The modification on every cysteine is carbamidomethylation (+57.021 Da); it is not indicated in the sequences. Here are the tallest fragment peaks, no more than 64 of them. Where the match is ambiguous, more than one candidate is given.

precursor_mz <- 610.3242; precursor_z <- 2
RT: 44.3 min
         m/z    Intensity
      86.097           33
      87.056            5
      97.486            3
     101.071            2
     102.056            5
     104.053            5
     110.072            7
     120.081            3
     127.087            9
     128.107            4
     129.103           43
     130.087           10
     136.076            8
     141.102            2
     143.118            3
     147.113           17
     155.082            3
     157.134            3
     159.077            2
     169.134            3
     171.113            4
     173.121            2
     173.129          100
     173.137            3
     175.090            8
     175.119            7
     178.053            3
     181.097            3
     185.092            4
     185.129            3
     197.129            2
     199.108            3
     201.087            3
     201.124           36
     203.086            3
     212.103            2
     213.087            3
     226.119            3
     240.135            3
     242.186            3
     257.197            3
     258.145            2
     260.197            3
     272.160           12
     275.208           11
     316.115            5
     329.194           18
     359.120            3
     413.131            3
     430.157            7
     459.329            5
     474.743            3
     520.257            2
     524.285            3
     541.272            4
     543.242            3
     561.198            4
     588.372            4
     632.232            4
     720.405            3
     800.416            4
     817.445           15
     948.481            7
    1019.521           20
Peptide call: SIAMNDEAIKK
Assignment confidence: 99%
Modified residues: none
Matched intensity: 73%
Cleavages seen: 7 of 10
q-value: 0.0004
Order not fixed by the main ion series: S1-I2, N5-D6, A8-I9
Peak labels: imm. L/I 86.097, imm. N 87.056, imm. E 102.056, imm. M 104.053, y1-H2O 129.103, y1-NH3 130.087, y1 147.113, int(IA-CO) 157.134, a2 173.129, int(AM-CO) 175.090, int(IA) 185.129, int(EA) 201.087, b2 201.124, int(AM) 203.086, int(IK) 242.186, y2-H2O 257.197, b3 272.160, y2 275.208, int(DEA) 316.115, int(NDE) 359.120, int(NDEA) 430.157, y4 459.329, y8 2+ 474.743, y5 588.372, y7-NH3 800.416, y7 817.445, y8 948.481, y9 1019.521

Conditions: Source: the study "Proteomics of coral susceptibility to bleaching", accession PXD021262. Conditions of this sample: organism: Montipora capitata; material: coral tissue and skeletal matrix. Proteins were cut into peptides with trypsin. Mass spectrometer: Q Exactive. Fragmentation method: HCD.